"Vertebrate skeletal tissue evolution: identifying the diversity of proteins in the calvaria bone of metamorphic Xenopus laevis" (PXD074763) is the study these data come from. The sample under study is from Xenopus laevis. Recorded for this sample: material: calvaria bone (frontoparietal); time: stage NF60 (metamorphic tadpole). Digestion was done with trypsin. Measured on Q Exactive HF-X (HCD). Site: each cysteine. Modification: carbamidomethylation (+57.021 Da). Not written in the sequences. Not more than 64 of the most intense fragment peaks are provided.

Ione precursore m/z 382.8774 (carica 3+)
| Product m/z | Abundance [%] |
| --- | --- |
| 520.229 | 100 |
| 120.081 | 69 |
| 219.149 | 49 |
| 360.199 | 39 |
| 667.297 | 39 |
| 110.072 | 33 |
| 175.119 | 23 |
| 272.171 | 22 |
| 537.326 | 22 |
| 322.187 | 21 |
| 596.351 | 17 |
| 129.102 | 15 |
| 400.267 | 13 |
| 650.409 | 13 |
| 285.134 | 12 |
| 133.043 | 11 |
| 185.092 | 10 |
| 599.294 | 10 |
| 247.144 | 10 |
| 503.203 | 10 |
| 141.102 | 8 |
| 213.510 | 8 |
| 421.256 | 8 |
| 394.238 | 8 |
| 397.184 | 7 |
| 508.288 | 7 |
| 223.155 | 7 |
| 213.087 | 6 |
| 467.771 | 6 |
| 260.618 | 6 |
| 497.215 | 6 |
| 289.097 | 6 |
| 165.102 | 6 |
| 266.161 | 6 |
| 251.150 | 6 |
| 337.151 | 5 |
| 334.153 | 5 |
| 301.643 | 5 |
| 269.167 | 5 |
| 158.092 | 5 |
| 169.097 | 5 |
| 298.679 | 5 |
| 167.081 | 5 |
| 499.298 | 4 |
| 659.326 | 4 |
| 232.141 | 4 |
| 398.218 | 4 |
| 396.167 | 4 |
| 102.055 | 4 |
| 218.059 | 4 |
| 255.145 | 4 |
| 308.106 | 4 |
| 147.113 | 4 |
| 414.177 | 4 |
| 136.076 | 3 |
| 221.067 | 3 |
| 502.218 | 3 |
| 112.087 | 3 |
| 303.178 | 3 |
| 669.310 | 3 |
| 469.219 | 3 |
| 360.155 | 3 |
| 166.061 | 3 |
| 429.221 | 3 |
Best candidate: TE[-18.0106]FHIHKPR
Est. probability: 60%
Other possibilities: T[-18.0106]EFHIHKPR 25%
Peaks accounted for for the leading candidate: 175.119 [y1+] | 272.171 [y2+] | 400.267 [y3+] | 537.326 [y4+] | 269.167 [y4++] | 650.409 [y5+] | 394.238 [y6++] | 467.771 [y7++] | 213.087 [b2+] | 360.155 [b3+] | 497.215 [b4+] | 158.092 [y1-NH3+] | 255.145 [y2-NH3+] | 429.221 [b7-H2O++] | 185.092 [a2+] | 469.219 [a4+] | 396.167 [internal E[-18.0106]FH] | 398.218 [internal FHI] | 110.072 [immonium H] | 112.087 [immonium R-NH3] | 120.081 [immonium F]